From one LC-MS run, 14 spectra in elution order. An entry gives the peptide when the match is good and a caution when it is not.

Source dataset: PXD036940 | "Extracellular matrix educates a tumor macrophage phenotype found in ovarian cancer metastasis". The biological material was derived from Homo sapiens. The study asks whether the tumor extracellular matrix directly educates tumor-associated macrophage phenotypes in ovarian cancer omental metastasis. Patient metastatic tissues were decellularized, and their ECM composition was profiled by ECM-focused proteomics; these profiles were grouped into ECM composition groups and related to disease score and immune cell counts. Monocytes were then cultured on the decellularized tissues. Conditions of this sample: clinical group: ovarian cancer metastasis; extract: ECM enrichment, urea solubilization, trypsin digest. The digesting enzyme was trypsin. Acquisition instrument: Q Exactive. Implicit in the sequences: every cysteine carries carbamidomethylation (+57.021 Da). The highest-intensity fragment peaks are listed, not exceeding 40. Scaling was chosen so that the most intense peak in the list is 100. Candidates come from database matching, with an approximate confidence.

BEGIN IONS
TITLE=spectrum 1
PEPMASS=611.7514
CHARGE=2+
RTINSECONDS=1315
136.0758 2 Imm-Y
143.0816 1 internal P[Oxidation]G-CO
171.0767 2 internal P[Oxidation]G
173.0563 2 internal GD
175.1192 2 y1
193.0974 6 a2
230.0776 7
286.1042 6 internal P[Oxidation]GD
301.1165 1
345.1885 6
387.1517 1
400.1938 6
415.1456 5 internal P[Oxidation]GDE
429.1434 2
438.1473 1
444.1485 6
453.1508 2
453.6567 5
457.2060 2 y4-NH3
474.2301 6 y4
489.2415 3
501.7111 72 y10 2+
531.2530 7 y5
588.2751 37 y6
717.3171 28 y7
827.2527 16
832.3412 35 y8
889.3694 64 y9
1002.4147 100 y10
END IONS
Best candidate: GYP[Oxidation]GDEGGP[Oxidation]GER [75%]

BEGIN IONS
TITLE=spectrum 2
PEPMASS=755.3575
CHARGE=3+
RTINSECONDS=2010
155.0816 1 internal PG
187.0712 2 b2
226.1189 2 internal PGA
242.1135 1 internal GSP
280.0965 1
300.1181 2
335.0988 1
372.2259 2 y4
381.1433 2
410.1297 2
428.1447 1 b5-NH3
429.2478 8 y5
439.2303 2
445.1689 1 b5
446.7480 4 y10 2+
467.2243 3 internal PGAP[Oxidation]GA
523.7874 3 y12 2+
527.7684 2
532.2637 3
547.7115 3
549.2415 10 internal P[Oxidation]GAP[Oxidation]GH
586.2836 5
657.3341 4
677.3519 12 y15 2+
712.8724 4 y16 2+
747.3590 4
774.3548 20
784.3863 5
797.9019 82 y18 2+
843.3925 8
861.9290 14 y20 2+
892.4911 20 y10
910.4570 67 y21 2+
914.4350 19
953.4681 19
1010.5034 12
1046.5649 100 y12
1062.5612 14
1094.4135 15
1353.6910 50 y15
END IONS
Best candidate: GENGSPGAP[Oxidation]GAP[Oxidation]GHPGPP[Oxidation]GPVGPAGK [35%]

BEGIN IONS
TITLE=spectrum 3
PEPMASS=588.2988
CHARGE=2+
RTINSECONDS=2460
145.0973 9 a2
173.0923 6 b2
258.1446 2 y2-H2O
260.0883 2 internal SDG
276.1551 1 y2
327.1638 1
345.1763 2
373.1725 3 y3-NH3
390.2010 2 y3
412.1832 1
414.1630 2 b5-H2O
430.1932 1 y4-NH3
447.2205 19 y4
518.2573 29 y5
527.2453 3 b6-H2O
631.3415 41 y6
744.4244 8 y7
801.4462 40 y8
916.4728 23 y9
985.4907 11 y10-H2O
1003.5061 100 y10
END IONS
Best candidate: TASDGLLAGNEK [99%]

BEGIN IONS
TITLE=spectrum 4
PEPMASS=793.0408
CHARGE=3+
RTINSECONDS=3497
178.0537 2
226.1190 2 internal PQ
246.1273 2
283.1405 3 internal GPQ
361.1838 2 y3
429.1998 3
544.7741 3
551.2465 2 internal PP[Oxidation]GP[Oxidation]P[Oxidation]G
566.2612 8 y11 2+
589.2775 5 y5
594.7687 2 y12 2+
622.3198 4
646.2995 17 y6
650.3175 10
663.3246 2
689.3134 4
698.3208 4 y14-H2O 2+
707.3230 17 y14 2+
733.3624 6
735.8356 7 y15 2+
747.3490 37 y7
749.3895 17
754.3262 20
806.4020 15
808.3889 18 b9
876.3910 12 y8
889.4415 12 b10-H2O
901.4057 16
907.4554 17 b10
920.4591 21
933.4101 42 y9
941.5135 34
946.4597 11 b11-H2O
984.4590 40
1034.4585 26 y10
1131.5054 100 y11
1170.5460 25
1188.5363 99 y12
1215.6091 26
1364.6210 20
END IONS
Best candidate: TGPP[Oxidation]GP[Oxidation]P[Oxidation]GVVGPQGPTGETGPMGER [35%]; alternatively TGP[Oxidation]P[Oxidation]GPP[Oxidation]GVVGPQGPTGETGPMGER [35%]
Too few site-determining ions to place the modification firmly.

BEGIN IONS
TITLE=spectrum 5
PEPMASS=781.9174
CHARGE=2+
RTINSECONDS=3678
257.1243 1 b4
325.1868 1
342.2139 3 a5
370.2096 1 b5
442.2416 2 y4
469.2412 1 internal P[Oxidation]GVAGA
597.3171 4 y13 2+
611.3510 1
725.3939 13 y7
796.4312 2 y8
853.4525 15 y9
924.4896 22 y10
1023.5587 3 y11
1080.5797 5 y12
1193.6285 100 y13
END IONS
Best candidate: GAAGLP[Oxidation]GVAGAP[Oxidation]GLP[Oxidation]GPR [70%]

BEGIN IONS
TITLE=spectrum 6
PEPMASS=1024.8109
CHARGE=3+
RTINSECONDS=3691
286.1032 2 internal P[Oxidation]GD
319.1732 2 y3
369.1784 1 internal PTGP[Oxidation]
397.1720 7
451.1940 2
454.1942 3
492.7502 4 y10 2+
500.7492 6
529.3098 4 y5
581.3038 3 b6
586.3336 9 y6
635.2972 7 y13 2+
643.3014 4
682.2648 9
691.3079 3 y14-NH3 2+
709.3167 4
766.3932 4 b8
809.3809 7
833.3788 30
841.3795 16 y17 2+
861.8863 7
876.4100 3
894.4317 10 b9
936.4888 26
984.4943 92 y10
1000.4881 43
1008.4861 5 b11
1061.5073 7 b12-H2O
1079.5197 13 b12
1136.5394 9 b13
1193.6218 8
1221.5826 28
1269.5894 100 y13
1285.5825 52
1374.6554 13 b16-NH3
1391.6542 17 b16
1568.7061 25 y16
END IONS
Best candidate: GPQGLQGQQGGAGPTGP[Oxidation]P[Oxidation]GEP[Oxidation]GDP[Oxidation]GPMGPIGSR [15%]; alternatively GPQGLQGQQGGAGP[Oxidation]TGPP[Oxidation]GEP[Oxidation]GDP[Oxidation]GPMGPIGSR [10%]
Too few site-determining ions to place the modification firmly.

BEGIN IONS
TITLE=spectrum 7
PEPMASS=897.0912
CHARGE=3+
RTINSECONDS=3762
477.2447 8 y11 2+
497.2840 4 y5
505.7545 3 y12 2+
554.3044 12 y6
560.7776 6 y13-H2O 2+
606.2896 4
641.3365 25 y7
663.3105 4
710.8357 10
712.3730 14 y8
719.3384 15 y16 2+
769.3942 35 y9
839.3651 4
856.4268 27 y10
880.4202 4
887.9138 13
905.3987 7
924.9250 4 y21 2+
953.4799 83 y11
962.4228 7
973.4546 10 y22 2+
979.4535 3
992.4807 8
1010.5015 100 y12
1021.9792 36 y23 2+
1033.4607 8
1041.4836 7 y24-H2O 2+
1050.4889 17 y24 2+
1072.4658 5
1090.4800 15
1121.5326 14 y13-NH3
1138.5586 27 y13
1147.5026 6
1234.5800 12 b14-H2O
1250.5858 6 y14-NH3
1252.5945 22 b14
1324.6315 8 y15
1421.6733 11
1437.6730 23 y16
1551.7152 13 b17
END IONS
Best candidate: GFSGLQGPPGPP[Oxidation]GSP[Oxidation]GEQGPSGASGPAGPR [65%]

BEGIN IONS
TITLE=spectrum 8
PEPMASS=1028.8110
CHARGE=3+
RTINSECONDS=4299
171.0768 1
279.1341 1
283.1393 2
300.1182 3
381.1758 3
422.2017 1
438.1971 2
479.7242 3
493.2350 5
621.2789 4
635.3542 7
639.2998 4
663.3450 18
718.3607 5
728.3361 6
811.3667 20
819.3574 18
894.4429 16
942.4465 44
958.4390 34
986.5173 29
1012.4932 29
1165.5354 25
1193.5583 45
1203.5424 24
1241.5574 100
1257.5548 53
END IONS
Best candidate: none found

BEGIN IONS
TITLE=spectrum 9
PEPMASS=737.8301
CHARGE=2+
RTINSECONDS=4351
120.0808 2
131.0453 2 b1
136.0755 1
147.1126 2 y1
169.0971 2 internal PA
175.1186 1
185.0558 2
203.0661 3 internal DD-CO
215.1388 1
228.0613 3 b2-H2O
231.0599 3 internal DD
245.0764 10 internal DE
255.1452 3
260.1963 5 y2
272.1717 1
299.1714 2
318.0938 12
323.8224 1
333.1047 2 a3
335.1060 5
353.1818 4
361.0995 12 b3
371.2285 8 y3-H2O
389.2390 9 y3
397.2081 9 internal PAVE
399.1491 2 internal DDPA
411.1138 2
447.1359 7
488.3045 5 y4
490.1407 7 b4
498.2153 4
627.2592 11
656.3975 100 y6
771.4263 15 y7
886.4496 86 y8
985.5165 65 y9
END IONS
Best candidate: [Carbamyl]-SDDEVDDPAVELK [85%]

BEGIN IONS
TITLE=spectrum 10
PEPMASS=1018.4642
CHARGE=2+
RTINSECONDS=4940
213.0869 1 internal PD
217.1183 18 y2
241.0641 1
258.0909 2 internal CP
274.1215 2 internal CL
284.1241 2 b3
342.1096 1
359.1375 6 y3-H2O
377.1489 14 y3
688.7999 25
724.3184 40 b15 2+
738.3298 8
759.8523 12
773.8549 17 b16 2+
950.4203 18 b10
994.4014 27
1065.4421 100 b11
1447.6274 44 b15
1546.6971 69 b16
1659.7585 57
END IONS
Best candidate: APDAGGCLHADPDLGVLCPT [90%]

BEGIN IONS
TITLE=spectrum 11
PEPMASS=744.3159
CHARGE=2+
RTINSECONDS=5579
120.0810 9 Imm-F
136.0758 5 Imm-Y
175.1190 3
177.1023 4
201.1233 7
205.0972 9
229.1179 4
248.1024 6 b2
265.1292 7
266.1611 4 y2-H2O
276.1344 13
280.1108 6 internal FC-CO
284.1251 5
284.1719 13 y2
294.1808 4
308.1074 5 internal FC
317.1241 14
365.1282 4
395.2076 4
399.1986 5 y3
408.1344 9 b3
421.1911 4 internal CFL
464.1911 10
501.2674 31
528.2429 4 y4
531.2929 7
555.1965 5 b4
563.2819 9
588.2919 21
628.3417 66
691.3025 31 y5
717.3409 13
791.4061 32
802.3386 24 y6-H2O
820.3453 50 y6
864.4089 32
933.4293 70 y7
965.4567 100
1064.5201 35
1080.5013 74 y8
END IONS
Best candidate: [Carbamyl]-GFCFLEYEDHK [85%]

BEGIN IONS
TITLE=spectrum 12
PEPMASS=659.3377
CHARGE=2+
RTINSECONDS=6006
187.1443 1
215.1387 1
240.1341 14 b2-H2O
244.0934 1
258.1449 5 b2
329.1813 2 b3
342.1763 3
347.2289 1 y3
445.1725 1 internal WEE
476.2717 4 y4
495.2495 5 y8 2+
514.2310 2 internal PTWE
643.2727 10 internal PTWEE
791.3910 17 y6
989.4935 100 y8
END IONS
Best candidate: [Carbamyl]-TLAPTWEELSK [90%]

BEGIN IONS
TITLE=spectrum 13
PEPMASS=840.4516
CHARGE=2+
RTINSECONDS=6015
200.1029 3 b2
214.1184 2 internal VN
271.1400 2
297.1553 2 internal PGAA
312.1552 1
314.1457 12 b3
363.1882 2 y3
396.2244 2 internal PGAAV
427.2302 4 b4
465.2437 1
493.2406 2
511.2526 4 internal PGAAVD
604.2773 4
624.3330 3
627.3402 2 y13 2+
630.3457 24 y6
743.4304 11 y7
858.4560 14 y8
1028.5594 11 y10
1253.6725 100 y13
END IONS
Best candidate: [Carbamyl]-GVNLPGAAVDLPAVSEK [85%]

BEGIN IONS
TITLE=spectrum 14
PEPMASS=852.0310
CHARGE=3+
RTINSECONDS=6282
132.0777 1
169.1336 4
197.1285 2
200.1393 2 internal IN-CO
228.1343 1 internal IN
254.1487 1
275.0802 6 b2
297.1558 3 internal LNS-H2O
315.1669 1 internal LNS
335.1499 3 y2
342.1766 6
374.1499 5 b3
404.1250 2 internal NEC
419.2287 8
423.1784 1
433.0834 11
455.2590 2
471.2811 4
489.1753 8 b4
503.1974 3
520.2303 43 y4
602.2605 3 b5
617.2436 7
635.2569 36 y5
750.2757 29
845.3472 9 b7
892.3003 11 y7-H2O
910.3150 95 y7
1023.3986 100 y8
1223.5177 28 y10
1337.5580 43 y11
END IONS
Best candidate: NCVDINECVLNSLLCDN[Deamidated]GQCR [98%]